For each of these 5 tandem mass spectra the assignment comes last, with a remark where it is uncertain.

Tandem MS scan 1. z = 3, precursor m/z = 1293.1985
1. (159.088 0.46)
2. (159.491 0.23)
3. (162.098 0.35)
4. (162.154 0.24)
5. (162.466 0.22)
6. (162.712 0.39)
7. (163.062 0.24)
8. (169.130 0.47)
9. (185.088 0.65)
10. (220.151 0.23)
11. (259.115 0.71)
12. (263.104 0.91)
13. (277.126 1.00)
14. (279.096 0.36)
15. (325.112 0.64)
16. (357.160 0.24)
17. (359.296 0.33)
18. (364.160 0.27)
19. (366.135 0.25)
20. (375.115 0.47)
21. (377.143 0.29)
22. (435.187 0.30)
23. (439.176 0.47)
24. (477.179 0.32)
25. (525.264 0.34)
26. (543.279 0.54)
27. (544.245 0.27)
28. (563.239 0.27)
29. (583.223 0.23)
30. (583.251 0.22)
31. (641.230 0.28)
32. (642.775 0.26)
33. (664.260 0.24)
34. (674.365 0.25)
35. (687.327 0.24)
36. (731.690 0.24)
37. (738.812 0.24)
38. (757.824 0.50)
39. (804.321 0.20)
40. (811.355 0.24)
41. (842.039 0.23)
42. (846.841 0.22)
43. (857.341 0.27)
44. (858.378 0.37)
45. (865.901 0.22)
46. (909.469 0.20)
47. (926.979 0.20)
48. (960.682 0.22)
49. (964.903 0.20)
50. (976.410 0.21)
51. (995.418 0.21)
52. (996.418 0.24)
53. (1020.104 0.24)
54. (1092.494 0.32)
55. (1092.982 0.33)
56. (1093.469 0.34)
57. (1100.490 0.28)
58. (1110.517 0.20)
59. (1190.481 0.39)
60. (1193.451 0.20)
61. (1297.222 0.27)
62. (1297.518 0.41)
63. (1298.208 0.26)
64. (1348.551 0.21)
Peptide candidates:
1. APSSSLGC(cam)SEGC(cam)GPQGC(cam)PVC(cam)LAEETEAYEKNDAC(cam)GK as its M+2 isotope (prob. 0.80)
Labelled peaks: {"364.160": "y3", "435.187": "y4", "525.264": "b6-18", "543.279": "b6", "642.775": "y11^2+", "664.260": "y6", "757.824": "y13^2+", "976.410": "b10", "1092.494": "y19^2+", "1092.982": "y19^2+ isotope", "1093.469": "y19^2+ 2nd isotope", "1193.451": "b12"}

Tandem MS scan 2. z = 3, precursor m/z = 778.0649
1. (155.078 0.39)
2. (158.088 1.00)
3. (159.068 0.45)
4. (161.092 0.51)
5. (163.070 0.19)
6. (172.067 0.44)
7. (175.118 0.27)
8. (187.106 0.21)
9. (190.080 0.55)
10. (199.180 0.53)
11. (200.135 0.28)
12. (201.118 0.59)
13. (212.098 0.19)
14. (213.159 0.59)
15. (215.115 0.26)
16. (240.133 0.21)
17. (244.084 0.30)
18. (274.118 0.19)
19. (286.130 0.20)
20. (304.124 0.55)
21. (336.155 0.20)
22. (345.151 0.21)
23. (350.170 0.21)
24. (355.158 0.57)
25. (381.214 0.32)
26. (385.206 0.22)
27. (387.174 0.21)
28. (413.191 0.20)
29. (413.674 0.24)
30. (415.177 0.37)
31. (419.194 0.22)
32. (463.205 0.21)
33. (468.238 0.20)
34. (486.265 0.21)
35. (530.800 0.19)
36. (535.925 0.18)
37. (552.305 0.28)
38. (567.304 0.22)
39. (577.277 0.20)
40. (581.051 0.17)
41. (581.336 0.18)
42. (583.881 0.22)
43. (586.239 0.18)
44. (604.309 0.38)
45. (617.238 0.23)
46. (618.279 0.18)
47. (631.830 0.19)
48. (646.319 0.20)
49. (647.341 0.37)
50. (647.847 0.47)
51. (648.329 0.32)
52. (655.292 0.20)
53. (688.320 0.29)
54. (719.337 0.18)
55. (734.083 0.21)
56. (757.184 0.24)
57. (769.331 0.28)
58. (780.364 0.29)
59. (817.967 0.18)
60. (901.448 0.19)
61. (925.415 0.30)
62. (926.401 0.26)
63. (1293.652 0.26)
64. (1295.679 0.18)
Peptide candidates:
1. GVEEGPEQVIPVNAGDLFVHPK as its M+1 isotope (prob. 0.60)
Labelled peaks: {"286.130": "b3", "381.214": "y3", "387.174": "a4", "415.177": "b4", "647.341": "y12^2+", "647.847": "y12^2+ isotope", "925.415": "b9", "1293.652": "y12"}

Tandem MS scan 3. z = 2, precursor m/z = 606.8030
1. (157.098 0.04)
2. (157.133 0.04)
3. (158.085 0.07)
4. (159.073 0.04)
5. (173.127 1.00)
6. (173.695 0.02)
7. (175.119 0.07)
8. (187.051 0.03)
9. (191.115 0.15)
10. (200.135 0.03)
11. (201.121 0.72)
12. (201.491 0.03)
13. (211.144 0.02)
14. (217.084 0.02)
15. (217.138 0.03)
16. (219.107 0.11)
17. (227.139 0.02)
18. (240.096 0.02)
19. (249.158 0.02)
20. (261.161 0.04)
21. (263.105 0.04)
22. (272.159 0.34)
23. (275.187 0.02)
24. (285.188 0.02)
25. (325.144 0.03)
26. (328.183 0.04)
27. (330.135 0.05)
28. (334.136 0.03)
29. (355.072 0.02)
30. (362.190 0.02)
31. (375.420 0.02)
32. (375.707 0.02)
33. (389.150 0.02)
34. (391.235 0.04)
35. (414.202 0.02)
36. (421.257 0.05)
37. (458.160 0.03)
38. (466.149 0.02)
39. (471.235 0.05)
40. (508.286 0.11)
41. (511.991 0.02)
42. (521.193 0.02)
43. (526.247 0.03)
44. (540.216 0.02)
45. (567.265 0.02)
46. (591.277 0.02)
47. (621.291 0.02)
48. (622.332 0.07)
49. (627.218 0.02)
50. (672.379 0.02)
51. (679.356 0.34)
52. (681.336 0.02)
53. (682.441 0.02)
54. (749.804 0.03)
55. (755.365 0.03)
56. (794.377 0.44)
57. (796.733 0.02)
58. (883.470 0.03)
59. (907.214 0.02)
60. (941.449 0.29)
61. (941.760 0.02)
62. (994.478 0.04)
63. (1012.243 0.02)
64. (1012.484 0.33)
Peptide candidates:
1. SLAFDGNSFVR (prob. 0.99)
Precursor error: -1.7 ppm
Labelled peaks: {"173.127": "a2", "175.119": "y1", "201.121": "b2", "263.105": "int(FD)", "272.159": "b3", "334.136": "int(AFD)", "421.257": "y3", "471.235": "y8^2+", "508.286": "y4", "591.277": "b6", "622.332": "y5", "679.356": "y6", "794.377": "y7", "941.449": "y8", "994.478": "y9-18", "1012.484": "y9"}

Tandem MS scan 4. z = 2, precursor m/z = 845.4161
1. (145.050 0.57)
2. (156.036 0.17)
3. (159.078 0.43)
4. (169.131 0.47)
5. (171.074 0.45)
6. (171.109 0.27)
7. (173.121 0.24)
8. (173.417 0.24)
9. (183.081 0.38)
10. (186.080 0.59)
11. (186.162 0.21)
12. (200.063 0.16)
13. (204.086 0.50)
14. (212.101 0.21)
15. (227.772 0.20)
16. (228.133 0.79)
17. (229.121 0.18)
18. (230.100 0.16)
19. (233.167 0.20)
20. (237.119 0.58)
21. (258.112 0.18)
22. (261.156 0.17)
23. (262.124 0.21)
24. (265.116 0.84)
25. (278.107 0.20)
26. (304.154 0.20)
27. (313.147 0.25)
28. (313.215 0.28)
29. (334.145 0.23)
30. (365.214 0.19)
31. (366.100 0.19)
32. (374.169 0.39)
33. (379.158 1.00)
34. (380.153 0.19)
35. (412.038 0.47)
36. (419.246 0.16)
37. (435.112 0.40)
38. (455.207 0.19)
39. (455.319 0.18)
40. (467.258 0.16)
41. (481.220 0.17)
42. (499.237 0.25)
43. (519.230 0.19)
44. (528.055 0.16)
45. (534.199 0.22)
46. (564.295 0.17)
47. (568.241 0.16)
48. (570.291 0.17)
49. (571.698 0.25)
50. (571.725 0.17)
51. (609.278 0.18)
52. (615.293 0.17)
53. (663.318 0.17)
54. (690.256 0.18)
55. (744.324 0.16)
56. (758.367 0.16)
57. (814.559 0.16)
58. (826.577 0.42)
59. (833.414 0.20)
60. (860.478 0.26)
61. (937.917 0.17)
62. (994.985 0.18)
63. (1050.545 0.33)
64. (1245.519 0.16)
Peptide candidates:
1. TYNFLPEFLTSTQK as its M+1 isotope (prob. 0.65)
2. TYN(deam)FLPEFLTSTQK (prob. 0.05)
Either deamidation, or the instrument picked a heavier isotope.
Labelled peaks (best match): {"237.119": "a2", "265.116": "b2", "379.158": "b3", "564.295": "y5", "1050.545": "y9"}

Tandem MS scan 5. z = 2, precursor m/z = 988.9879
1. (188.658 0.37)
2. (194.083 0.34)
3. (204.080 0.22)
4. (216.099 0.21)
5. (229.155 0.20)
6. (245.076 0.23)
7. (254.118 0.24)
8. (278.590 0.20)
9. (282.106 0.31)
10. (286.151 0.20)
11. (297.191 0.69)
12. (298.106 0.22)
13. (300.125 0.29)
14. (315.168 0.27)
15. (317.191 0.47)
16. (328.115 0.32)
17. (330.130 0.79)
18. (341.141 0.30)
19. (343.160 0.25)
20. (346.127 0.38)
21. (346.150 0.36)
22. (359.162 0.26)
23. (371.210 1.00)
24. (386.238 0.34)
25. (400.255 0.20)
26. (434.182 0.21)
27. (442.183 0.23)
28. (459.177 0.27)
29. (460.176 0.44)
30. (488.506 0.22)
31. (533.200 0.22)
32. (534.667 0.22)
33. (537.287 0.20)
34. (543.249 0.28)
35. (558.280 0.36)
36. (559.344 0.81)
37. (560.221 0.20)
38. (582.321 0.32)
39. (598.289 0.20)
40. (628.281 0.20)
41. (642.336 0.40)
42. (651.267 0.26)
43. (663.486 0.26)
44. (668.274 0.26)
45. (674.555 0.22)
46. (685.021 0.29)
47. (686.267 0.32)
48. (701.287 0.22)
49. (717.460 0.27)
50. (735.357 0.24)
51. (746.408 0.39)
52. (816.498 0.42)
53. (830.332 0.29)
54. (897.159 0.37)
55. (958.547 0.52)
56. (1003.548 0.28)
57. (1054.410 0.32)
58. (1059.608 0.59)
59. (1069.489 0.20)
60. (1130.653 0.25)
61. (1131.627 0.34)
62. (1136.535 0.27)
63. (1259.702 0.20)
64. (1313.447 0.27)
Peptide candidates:
1. DVDETGTEATAATGVATVIR (prob. 0.90)
Precursor error: -4.3 ppm
Labelled peaks: {"330.130": "b3", "459.177": "b4", "559.344": "y5", "560.221": "b5", "816.498": "y8", "958.547": "y10", "1059.608": "y11", "1130.653": "y12", "1259.702": "y13"}

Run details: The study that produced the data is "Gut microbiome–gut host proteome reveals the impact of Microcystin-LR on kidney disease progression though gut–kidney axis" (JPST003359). Protein digestion was performed with trypsin.